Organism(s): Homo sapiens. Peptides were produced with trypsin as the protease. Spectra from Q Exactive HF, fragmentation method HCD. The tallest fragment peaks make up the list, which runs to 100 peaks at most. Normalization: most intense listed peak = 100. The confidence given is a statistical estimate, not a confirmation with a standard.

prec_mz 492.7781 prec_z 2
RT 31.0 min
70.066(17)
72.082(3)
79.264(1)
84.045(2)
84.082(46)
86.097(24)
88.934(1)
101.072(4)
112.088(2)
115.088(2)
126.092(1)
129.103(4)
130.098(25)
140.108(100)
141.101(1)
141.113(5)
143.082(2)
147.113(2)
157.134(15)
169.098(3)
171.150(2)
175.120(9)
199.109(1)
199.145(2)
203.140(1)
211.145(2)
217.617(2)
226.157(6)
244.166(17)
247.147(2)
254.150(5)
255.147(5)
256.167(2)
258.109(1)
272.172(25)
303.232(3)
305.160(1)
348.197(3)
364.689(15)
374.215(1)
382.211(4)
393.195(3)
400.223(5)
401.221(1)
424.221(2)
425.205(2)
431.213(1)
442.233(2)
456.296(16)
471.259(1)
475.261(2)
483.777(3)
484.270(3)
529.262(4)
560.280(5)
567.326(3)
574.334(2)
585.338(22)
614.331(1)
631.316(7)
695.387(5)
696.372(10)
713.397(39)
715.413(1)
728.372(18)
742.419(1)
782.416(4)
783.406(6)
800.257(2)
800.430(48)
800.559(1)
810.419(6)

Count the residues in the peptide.
A total of 9 residues.

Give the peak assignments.
175.120 is y1 +R, 272.172 is y2 +P, 800.430 is y7, 256.167 is b3 +LAA, 471.259 is b5 +SQ, 255.147 is y2-17, 782.416 is y7-18, 783.406 is y7-17, 157.134 is a2, 483.777 is p-18^2+, 484.270 is p-17^2+, 70.066 is imm. P, 84.045 is imm. E-18, 86.097 is imm. L/I, 101.072 is imm. Q, 112.088 is imm. R-17

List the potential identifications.
LAASQEIPR, 0.95